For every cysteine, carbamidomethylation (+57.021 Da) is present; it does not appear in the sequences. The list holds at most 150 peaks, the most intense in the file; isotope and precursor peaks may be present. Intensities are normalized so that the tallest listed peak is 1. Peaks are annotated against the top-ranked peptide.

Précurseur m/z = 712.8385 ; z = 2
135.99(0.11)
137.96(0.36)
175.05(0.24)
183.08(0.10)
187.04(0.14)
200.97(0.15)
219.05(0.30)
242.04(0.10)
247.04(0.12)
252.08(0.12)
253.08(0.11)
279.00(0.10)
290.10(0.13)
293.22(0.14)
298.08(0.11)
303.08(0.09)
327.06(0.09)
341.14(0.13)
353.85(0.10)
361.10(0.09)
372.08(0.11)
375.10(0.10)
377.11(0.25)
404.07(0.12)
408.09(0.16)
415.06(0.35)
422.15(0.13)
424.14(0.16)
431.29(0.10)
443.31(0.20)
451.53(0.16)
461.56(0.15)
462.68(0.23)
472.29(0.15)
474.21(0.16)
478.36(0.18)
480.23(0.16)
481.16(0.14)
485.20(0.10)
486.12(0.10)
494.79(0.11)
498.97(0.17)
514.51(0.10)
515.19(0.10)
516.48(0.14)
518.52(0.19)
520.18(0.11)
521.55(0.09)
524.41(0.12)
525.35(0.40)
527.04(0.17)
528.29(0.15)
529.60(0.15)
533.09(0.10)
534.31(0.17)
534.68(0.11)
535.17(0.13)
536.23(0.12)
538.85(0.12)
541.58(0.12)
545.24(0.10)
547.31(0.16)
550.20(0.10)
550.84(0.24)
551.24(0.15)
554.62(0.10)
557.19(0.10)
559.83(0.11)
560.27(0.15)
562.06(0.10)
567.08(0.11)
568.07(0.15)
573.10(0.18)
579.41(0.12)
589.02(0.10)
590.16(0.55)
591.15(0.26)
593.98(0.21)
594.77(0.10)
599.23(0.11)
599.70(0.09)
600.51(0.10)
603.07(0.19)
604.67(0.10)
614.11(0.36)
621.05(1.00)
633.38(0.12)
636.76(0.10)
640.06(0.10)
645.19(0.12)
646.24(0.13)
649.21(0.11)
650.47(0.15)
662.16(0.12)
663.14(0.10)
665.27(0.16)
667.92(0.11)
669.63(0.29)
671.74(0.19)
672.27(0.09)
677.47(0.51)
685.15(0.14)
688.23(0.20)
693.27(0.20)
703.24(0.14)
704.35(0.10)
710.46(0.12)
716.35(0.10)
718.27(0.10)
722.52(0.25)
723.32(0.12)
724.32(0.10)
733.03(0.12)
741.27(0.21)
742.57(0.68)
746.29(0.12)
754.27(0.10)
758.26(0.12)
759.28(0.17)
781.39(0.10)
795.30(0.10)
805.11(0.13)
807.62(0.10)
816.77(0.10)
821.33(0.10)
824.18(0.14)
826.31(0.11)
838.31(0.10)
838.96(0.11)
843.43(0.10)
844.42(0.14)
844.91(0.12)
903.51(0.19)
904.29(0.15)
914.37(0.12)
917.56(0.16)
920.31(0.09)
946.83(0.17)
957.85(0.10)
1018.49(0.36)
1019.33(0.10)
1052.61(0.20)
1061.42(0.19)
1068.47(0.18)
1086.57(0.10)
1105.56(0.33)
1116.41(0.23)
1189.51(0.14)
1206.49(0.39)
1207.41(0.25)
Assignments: y1 at 175.05, y2 at 290.10, y3 at 377.11, y5 at 590.16, y6 at 703.24, y8 at 903.51, y9 at 1018.49, y10 at 1105.56, y11 at 1206.49, y12++ at 677.47, b2 at 219.05, y9 isotope at 1019.33, y11 isotope at 1207.41
Ranked matches:
  AM[+15.9949]TSDSLINVSDR	99%
Theoretical neutral mass: 1423.6613 Da; Error: +0.8 ppm; Share of listed intensity explained: 15%; Taxon: Trichodesmium erythraeum; Observed mass: 1423.662 Da; Stretches of unproven order: S6-L7, N9-V10

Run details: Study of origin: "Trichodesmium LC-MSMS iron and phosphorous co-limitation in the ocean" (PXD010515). The sample analysed here came from Trichodesmium erythraeum IMS101. The sample: strain: IMS101. enzyme=trypsin. Measured on Orbitrap Fusion. Fragment m/z values are accurate only to about 0.5.